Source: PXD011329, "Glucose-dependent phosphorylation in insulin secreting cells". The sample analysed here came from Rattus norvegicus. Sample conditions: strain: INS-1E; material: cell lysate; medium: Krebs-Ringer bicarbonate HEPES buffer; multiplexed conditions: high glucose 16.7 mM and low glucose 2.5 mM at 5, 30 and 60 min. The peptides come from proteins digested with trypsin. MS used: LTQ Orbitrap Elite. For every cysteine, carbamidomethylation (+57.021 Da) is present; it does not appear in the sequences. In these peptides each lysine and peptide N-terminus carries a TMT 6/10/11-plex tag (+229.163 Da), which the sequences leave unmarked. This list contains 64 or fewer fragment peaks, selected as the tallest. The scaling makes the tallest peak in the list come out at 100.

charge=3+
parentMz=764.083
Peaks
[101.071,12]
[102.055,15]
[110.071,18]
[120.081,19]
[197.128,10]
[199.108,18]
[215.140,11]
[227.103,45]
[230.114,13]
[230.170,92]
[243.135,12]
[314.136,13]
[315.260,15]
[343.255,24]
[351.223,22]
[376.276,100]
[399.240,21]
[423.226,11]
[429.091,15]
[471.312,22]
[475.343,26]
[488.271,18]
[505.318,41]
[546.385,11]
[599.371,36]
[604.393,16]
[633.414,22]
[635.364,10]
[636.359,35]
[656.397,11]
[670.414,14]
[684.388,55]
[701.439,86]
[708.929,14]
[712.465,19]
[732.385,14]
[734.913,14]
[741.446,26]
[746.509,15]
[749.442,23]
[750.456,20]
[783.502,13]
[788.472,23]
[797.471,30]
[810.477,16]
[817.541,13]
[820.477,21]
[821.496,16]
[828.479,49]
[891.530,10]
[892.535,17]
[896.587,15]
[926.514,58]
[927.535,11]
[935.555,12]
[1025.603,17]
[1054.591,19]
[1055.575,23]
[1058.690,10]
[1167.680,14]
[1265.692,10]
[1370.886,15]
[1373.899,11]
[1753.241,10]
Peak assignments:
376.28 → y1
475.34 → y2
604.39 → y3
701.44 → y4
351.22 → y4^2
788.47 → y5
488.27 → b3
684.39 → b5
797.47 → b6
926.51 → b7
656.40 → a5
314.14 → internal SPE
102.06 → imm(E)
120.08 → imm(F)
230.17 → cleaved tag
Shortlist: {"NSGPVLEVNTDFSPEVK": "99%"}
PTMs: only the fixed ones | Elemental formula: C96[13C]8H166N22[15N]2O33 | Monoisotopic mass: 2289.2258 Da | Intensity explained: 40% | Cleavages seen: 9 of 16 | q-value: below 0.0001 | Source protein: Serine/arginine repetitive matrix 2 (Srrm2, A0A8I6A2Y2) | Residues: 1294-1310 | Order not fixed by the main ion series: N1-G3, P4-V5, V8-F12